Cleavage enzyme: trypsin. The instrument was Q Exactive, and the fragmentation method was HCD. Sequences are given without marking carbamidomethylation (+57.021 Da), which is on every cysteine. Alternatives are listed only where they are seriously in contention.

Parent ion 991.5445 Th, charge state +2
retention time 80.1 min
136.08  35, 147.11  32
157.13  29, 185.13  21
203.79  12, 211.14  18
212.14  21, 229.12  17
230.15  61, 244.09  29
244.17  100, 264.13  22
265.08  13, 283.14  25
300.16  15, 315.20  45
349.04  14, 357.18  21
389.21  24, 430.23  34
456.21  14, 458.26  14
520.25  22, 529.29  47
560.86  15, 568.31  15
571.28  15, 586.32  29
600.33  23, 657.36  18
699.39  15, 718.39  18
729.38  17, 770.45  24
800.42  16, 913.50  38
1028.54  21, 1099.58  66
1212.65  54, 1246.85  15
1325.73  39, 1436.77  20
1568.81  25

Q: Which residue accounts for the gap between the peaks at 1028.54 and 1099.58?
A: Observed 71.04, residue mass 71.04, matched to alanine (A).

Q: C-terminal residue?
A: K, lysine.

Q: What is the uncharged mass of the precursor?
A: With 1.00728 as the proton mass, (m/z − 1.00728) × 2 = 1981.074 Da.

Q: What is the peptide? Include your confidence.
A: AITKDQLIADLAEAVDAPK, 99%

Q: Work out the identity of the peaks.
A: y1+ (147.11), a2+ (157.13), b2+ (185.13), int TK-H2O (212.14), int DL (229.12), int TK (230.15), int DQ (244.09), y2+ (244.17), int IAD (300.16), y3+ (315.20), int DQL (357.18), y4+ (430.23), b5+ (529.29), y6+ (600.33), b6+ (657.36), b14-H2O++ (718.39), y7+ (729.38), b7+ (770.45), y8+ (800.42), y9+ (913.50), y10+ (1028.54), y11+ (1099.58), y12+ (1212.65), y13+ (1325.73), b14-NH3+ (1436.77), y15+ (1568.81)

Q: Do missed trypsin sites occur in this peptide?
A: 1 missed: after K4.